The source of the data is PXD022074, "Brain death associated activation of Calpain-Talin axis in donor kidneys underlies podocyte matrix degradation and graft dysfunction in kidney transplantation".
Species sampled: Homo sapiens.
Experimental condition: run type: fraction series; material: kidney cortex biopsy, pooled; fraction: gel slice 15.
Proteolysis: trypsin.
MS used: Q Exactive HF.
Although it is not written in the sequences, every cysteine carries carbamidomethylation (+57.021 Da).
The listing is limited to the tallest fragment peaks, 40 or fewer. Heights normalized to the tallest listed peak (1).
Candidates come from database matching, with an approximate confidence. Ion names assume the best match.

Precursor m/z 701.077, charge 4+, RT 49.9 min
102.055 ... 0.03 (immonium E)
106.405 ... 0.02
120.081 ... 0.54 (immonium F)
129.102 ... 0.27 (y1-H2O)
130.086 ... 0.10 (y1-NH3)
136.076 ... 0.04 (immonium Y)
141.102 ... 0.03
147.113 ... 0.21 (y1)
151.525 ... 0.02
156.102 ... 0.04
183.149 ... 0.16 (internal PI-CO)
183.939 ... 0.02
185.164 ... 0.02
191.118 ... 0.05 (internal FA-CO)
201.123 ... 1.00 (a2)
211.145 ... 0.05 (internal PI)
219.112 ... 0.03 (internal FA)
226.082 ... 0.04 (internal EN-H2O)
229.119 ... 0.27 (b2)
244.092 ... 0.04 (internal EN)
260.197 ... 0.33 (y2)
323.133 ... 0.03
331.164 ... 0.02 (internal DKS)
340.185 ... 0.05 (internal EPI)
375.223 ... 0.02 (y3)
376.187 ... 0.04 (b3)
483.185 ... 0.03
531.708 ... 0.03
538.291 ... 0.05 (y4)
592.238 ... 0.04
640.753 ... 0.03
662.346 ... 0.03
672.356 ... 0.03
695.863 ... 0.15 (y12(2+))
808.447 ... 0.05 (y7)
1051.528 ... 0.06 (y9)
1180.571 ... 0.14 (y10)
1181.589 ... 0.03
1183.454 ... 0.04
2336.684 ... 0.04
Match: DIFAM[Oxidation]DDKSENEPIENEAAKYDLK
Assignment confidence: 90%
Molecular formula: C120H185N29O46S
Theoretical neutral mass: 2800.2749 Da
Bonds covered: 10 of 23
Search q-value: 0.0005
Precursor neutral mass: 2800.279 Da
Order not shown by the fragments: D1-I2, A4-E12, P13-I14, N16-E17, A18-K20